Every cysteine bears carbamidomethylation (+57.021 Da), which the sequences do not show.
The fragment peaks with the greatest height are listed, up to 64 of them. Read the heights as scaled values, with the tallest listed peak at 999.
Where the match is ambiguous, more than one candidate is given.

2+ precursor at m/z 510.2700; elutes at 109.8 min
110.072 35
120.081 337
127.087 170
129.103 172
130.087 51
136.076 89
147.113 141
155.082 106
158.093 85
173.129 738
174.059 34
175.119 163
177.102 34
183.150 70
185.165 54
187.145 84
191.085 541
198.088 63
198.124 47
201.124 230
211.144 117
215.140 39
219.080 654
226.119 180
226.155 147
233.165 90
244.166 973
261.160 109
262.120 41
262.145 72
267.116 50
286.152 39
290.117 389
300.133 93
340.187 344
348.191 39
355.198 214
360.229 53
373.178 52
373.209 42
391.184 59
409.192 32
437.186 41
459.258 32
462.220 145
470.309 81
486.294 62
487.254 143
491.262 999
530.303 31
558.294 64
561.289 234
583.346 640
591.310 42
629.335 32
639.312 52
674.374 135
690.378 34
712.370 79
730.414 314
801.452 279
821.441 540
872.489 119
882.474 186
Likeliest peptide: M(ox)AAFPLEPK (prob. 90%)
Theoretical neutral mass: 1018.5158 Da | Precursor mass error: +9.5 ppm | Intensity explained: 55% | Bonds covered: 8 of 8 | Protein match: ATP-dependent RNA helicase DHX33 (DHX33, Q9H6R0) | Location: 497-505 | Species: Homo sapiens | Measured neutral mass: 1018.525 Da | Stretches of unproven order: none
Fragment ions: y2 244.166, b2 219.080, y5 583.346, a2 191.085, b3 290.117, internal PLE 340.187, immonium F 120.081, y6 730.414, y7 801.452, y3-18 355.198, b3-64 226.119, y1-18 129.103, y2-18 226.155, internal FPLE 487.254, y1 147.113, y8 872.489, internal PL 211.144, b2-64 155.082, b7-64 712.370, internal PL-28 183.150, y4 486.294, y1-17 130.087, y3 373.209, b4 437.186, a3 262.120, a4 409.192

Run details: The sample under study is from Homo sapiens. Recorded for this sample: strain: HEK293T; material: cells; method: Q Exactive, data-dependent MS/MS. Digestion enzyme: trypsin. Acquired with HCD fragmentation.